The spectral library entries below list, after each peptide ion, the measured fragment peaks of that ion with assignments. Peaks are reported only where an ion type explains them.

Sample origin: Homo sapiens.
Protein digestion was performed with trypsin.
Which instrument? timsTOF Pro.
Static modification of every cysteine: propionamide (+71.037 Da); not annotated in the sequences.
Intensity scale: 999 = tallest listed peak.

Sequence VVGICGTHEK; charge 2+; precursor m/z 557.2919
[256.170,37] b_3
[276.152,23] y_2
[373.175,32] y_6^2+
[413.217,186] y_3
[470.186,83] internal CGTH
[571.285,145] y_5
[727.311,52] y_6-18
[745.332,839] y_6
[858.423,79] y_7
[897.434,88] y_8-18
[915.436,999] y_8
[1014.498,55] y_9
Certainty: 99%